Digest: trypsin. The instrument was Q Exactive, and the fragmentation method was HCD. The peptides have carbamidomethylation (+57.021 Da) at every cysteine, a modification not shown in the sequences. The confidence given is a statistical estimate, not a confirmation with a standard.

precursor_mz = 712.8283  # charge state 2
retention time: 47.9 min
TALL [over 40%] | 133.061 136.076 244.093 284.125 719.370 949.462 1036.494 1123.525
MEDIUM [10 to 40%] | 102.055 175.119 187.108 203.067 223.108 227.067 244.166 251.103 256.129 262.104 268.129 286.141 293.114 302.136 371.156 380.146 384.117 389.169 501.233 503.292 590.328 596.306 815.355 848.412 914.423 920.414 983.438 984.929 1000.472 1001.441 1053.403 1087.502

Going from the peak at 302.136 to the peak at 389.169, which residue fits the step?
Delta = 87.033; match: serine (S) (residue mass 87.032).

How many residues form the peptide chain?
13 residues long.

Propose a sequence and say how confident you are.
{"DSVSSTEESSLQR": "99%"}

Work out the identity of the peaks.
| m/z | ion |
|---|---|
| 175.12 | y1 |
| 503.29 | y4 |
| 590.33 | y5 |
| 719.37 | y6 |
| 848.41 | y7 |
| 949.46 | y8 |
| 1036.49 | y9 |
| 1123.53 | y10 |
| 203.07 | b2 |
| 302.14 | b3 |
| 389.17 | b4 |
| 284.13 | b3-H2O |
| 371.16 | b4-H2O |
| 187.11 | SV internal |
| 102.06 | imm E |